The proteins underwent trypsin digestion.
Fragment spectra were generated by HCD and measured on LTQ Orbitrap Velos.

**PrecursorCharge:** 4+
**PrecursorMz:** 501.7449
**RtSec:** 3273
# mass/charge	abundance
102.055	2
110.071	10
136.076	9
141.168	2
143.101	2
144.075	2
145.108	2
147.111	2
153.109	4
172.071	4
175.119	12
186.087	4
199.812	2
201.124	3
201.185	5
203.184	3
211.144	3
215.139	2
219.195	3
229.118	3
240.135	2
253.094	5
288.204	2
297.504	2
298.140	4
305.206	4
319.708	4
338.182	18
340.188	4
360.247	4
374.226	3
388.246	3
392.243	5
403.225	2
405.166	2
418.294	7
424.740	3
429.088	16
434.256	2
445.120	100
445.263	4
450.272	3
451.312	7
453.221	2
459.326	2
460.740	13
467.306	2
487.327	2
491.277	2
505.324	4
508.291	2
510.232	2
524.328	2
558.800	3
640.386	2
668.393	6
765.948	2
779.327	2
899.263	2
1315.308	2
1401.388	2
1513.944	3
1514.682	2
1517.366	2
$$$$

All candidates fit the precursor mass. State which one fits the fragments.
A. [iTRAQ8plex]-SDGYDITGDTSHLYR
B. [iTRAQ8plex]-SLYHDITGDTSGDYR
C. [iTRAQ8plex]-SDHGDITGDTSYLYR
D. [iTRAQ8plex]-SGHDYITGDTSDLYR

[iTRAQ8plex]-SLYHDITGDTSGDYR, candidate B. Matched ions (b and y): 3 for A, 8 for B, 3 for C and 3 for D.

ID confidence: firm
Annotated peaks:
| m/z | ion |
|---|---|
| 110.071 | immonium H |
| 136.076 | immonium Y |
| 175.119 | y1 |
| 338.182 | y2 |
| 392.243 | b1 |
| 403.225 | b4 2+ |
| 460.740 | b5 2+ |
| 487.327 | b2-H2O |
| 505.324 | b2 |
| 510.232 | y4 |
| 558.800 | b7-H2O 2+ |
| 640.386 | a3 |
| 668.393 | b3 |